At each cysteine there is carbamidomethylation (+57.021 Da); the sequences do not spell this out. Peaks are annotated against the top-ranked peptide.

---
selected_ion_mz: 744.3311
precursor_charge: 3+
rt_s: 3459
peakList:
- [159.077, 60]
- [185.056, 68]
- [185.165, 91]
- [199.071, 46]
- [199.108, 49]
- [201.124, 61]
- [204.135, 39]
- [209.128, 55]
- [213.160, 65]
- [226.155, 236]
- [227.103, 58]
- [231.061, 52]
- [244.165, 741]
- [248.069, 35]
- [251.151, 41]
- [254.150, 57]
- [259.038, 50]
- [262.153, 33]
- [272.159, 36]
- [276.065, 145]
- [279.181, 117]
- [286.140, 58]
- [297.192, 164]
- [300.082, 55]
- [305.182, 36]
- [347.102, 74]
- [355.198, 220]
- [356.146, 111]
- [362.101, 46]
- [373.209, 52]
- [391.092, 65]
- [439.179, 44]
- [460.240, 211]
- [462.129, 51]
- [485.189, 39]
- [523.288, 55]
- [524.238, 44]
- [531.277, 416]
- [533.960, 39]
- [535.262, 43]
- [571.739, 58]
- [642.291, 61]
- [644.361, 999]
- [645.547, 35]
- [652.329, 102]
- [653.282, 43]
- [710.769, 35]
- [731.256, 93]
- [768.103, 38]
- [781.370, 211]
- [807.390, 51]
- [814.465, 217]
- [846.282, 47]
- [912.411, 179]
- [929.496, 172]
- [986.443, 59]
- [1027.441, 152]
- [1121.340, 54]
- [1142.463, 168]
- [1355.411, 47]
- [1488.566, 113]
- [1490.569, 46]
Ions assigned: 244.165 y2, 373.209 y3, 460.240 y4, 531.277 y5, 644.361 y6, 814.465 y8, 929.496 y9, 226.155 b2, 297.192 b3, 523.288 b5, 652.329 b6, 781.370 b7, 912.411 b8, 1027.441 b9, 1142.463 b10, 571.739 b10++, 1488.566 b13, 355.198 y3-H2O, 209.128 b2-NH3, 279.181 b3-H2O, 159.077 int(AS), 185.165 int(VL-CO), 199.108 int(PE-CO), 213.160 int(VL), 227.103 int(PE), 231.061 int(DD), 248.069 int(DC-CO), 254.150 int(LAS-H2O), 272.159 int(LAS), 276.065 int(DC), 286.140 int(DAV), 347.102 int(CDA), 356.146 int(PEE), 362.101 int(MDD), 391.092 int(DDC), 462.129 int(DCDA), 485.189 int(PEEE), 524.238 int(PAPEE), 653.282 int(PAPEEE), 731.256 int(PEEEMD)
Ranking:
#1 KPAPEEEMDDCDAVLASEPK, probability 99%
Calculated monoisotopic mass: 2229.9770 Da; Precursor error: -2.5 ppm; Explained intensity: 85%; Taxon: Dicentrarchus labrax; Measured neutral mass: 2229.971 Da

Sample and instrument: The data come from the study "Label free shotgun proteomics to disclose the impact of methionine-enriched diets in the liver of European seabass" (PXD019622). This one is from Dicentrarchus labrax. The sample: material: liver; time: 85 days of feeding. Protein cleavage by trypsin. MS/MS acquired on Q Exactive.